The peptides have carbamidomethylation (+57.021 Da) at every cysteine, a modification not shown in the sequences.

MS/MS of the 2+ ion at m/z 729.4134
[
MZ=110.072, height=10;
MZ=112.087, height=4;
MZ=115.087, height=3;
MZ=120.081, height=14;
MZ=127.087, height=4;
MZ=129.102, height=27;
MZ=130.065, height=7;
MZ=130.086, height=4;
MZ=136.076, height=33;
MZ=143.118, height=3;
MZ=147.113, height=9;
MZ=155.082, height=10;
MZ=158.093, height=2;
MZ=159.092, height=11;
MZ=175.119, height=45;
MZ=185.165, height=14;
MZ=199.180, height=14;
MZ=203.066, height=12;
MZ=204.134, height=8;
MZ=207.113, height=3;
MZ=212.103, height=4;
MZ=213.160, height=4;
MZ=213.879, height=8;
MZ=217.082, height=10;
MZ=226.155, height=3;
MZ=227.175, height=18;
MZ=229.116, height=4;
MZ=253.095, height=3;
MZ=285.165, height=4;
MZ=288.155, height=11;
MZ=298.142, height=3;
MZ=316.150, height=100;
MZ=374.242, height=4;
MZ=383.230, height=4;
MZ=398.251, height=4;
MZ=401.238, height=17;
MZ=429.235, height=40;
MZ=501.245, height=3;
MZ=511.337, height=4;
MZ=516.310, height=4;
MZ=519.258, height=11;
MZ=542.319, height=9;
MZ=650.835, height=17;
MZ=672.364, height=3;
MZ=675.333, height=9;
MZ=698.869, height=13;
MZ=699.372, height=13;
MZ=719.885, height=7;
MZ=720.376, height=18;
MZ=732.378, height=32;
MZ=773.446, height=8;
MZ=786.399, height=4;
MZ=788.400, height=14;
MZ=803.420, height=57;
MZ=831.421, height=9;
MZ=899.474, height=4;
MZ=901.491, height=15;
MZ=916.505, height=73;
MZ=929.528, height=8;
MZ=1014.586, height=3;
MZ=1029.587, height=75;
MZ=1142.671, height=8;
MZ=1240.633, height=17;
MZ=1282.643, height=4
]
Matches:
- SDLIILAGRPSMGK: confident
Mods: none
Intensity explained: 60%
Bonds covered: 9 of 13
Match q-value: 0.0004
Neutral mass: 1456.812 Da
Matched peaks: imm(R-NH3) (112.087) | y1-H2O (129.102) | y1-NH3 (130.086) | y1 (147.113) | internal LI-CO (199.180) | b2 (203.066) | y2 (204.134) | internal LI (227.175) | internal DL (229.116) | internal AGR (285.165) | a3 (288.155) | b3-H2O (298.142) | b3 (316.150) | internal LAGR (398.251) | a4 (401.238) | b4 (429.235) | y5-H2O (501.245) | y5 (519.258) | b5 (542.319) | y7 (732.378) | y8-NH3 (786.399) | y8 (803.420) | y9-NH3 (899.474) | y9 (916.505) | y10 (1029.587) | y11 (1142.671)

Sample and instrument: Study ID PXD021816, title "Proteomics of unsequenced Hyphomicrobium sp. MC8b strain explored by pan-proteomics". Species of origin: Hyphomicrobium sp. MC8b. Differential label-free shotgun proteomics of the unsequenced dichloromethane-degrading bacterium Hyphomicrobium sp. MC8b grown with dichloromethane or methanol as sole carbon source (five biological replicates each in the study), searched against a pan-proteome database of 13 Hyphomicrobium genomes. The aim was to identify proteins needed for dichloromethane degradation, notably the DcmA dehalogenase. Recorded for this sample: strain: MC8b; material: cells; medium: mineral minimal medium; time: exponential phase; genome: PRJEB40967. Protease used: trypsin. The data come from Q Exactive HF.